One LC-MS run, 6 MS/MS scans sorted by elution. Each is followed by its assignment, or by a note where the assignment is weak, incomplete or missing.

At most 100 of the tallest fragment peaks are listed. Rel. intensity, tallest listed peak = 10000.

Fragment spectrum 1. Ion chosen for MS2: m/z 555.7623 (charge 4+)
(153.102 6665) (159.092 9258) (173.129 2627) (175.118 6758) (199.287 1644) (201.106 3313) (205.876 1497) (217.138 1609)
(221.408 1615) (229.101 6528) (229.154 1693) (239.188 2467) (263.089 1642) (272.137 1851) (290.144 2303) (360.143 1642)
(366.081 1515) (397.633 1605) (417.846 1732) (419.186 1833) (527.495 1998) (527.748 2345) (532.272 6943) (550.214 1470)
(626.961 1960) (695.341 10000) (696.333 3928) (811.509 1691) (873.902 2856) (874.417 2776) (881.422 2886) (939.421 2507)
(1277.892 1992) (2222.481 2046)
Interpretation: IPMMLQDKEDHWYLEDR selected as M+1, 0.99
Mods: none
Bond coverage: 8 of 16
Species: Rattus norvegicus
Residues whose order the peaks leave open: I1-M3, L5-H11
Ion assignments: 159.09: immonium W, 175.12: y1, 201.11: PM-CO internal, 229.10: PM internal, 263.09: MM internal, 272.14: y2-H2O, 290.14: y2, 419.19: y3, 532.27: y4, 695.34: y5, 873.90: y13²⁺, 881.42: y6, 939.42: y14²⁺

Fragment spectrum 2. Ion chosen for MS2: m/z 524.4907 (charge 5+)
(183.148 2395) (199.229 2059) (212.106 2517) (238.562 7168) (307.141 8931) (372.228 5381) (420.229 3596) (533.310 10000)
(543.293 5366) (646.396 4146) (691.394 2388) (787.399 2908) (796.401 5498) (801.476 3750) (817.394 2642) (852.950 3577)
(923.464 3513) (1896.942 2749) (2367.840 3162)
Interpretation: IYHSHVDAPKDIASGLIGPLILC(cam)K selected as M+1, 0.90
Mods: carbamidomethylation on C23
Bond coverage: 7 of 23
Species: Rattus norvegicus
Residues whose order the peaks leave open: I1-G15, I17-G18, C23-K24
Ion assignments: 307.14: y2, 372.23: y6²⁺, 420.23: y3, 533.31: y4, 646.40: y5, 787.40: b15-H2O²⁺, 796.40: b15²⁺, 852.95: b16²⁺

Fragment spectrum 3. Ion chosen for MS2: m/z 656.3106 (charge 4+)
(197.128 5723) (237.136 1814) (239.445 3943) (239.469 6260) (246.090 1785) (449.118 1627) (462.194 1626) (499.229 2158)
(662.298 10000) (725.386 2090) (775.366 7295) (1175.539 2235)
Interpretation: HVDFYIMPVMNVDGYDYTWKK selected as M+1, 0.85
Mods: none
Bond coverage: 6 of 20
Species: Rattus norvegicus
Residues whose order the peaks leave open: H1-V2, D3-F4, M7-V12, D13-D16, Y17-K21
Ion assignments: 197.13: PV internal, 237.14: b2, 246.09: MN internal, 499.23: b4, 662.30: b5, 725.39: y5, 775.37: b6, 1175.54: y9

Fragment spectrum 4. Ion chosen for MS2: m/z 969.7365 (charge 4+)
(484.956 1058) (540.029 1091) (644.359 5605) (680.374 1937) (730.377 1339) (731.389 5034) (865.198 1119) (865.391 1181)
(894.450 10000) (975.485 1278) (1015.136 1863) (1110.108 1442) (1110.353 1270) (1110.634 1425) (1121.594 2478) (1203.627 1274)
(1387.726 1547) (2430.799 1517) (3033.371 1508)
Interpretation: LLADMLSTGKENIPLEFSEDC(cam)LYLNIYSPADLTK selected as M+2, 0.30; or LLADMLSTGKEN(deam)IPLEFSEDC(cam)LYLNIYSPADLTK selected as M+1, 0.30
A deamidated peptide is hard to tell from a heavier isotope of the unmodified one.
Ion assignments, taking the likeliest candidate: 644.36: y6, 731.39: y7, 894.45: y8, 1121.59: y10

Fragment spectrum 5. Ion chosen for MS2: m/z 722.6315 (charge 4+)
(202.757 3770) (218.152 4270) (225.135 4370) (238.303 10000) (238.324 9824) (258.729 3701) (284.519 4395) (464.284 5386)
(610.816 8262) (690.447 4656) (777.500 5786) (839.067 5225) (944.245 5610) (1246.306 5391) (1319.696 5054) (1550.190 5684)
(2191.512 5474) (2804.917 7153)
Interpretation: TLNFNRPFMVVITDMDSQSILFVAK selected as M+1, 0.90
Mods: none
Bond coverage: 6 of 24
Species: Rattus norvegicus
Residues whose order the peaks leave open: T1-V10, I12-Q18, F22-V23, A24-K25
Ion assignments: 218.15: y2, 464.28: y4, 610.82: b10²⁺, 690.45: y6, 777.50: y7, 1319.70: b11

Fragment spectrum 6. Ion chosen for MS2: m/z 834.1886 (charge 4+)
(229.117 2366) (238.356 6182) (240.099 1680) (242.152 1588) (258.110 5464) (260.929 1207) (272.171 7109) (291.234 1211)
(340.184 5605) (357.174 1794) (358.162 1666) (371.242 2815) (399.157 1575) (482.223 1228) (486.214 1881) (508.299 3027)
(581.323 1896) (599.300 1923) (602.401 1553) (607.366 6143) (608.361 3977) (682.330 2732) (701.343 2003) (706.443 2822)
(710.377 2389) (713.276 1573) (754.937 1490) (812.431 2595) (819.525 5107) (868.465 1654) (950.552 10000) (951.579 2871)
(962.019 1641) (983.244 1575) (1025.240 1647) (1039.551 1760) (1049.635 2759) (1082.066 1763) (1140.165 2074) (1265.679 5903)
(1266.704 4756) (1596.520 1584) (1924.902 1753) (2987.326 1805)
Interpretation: VEQELTPELLQEWLDELSEVMLVVHVPR selected as M+3, 0.95
Mods: none
Bond coverage: 15 of 27
Residues whose order the peaks leave open: V1-E2, T6-L9, L10-W13, L14-L17, S18-E19, P27-R28
Ion assignments: 229.12: b2, 242.15: LQ internal, 272.17: y2, 340.18: PEL internal, 357.17: b3, 358.16: LDE internal, 371.24: y3, 486.21: b4, 508.30: y4, 581.32: y10-NH3²⁺, 599.30: b5, 607.37: y5, 682.33: b6-H2O, 706.44: y6, 819.53: y7, 868.47: y15²⁺, 950.55: y8, 1039.55: b9, 1049.64: y9, 1265.68: y11

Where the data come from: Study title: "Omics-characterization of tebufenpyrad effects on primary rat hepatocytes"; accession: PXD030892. The sample comes from Rattus norvegicus. Cells lysed in IP lysis buffer; media proteins acetone-precipitated; urea denaturation, TCEP reduction, iodoacetamide alkylation, trypsin digestion, C18 tip desalting; LC-MS/MS on Q Exactive. The sample: treatment: vehicle (DMSO); dose: 0 µM (1% DMSO); time: 24 h. Proteins were cut into peptides with trypsin. Data acquired on Q Exactive.